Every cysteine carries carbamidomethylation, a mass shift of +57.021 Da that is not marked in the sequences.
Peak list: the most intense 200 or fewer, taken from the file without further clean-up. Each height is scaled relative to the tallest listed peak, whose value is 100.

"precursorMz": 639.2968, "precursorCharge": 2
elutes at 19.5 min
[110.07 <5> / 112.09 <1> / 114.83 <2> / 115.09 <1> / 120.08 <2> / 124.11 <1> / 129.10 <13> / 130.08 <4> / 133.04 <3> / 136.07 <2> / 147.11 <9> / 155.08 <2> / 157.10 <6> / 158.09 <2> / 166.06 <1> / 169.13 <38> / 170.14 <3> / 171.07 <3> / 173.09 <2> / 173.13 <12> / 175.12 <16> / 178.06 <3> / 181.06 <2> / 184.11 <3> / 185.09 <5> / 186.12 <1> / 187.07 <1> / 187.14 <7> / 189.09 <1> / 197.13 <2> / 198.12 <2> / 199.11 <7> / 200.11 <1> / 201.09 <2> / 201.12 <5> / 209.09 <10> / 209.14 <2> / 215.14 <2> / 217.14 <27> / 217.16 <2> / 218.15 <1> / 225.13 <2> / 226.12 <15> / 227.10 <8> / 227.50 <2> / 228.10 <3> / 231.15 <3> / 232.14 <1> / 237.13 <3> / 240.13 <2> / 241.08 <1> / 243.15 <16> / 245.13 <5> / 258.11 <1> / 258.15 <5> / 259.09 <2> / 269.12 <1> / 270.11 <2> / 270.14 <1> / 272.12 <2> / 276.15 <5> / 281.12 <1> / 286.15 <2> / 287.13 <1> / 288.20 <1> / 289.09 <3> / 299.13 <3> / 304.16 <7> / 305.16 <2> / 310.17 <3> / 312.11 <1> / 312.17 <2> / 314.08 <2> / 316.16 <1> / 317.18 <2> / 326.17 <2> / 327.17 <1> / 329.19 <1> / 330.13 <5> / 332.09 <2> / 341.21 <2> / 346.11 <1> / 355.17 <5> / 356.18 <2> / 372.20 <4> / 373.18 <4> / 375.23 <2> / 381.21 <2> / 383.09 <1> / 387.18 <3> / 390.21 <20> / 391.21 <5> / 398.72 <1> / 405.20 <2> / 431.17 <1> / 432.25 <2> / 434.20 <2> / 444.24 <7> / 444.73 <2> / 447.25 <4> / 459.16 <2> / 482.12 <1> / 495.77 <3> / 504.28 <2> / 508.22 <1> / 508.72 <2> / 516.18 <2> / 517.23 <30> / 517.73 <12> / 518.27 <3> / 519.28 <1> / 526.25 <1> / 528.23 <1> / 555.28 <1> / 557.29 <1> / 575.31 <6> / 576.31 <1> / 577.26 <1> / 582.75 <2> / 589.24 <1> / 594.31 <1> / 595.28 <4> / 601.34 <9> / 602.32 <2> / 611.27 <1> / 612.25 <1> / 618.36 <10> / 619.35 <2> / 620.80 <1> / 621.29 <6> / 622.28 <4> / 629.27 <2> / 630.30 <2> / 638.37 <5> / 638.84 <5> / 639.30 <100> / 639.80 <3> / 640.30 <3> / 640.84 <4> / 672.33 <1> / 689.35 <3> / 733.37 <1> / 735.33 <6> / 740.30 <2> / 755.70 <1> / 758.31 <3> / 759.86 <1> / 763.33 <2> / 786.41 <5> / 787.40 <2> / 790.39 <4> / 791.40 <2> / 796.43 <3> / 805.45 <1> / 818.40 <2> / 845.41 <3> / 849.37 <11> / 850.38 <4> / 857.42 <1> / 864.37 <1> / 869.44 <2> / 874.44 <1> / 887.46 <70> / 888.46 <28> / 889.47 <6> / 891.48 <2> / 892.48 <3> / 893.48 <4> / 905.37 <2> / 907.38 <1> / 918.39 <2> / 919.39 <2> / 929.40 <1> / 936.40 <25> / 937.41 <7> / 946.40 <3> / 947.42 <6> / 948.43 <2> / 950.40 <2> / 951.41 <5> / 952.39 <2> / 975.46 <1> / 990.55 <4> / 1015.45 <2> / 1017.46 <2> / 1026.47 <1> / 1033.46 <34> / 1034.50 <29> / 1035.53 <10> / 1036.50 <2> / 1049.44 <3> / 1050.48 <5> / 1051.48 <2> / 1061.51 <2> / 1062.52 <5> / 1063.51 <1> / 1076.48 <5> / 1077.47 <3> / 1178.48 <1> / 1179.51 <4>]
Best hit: LMPSNCGLEEK - firm, 99%
Theoretical neutral mass: 1276.5792 Da; Intensity explained: 24%; Cleavages seen: 10 of 10; Protein match: Protein S100-A14 (S100A14, Q3MHP3); Observed mass: 1276.579 Da; Termini: one end was not made by the enzyme; Order not fixed by the main ion series: none
Annotation: 129.10 y1-18, 130.08 y1-17, 133.04 imm(C(cam)), 147.11 y1, 217.14 a2, 245.13 b2, 258.15 y2-18, 276.15 y2, 281.12 int. PSN-18, 299.13 int. PSN, 387.18 y3-18, 405.20 y3, 459.16 int. PSNC, 508.22 y9-18^2+, 508.72 y9-17^2+, 516.18 int. PSNCG, 517.23 y9^2+, 517.73 y9^2+ iso1, 518.27 y4, 519.28 y4 iso1, 557.29 y5-18, 575.31 y5, 582.75 y10^2+, 629.27 int. PSNCGL, 735.33 y6, 849.37 y7, 850.38 y7 iso1, 918.39 y8-18, 919.39 y8-18 iso1, 936.40 y8, 937.41 y8 iso1, 1015.45 y9-18, 1033.46 y9

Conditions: Sample organism: Bos taurus. Sample details: strain: Holstein; material: rumen epithelium. Peptides were generated by digestion with trypsin. Instrument: Q Exactive HF; fragmentation: HCD.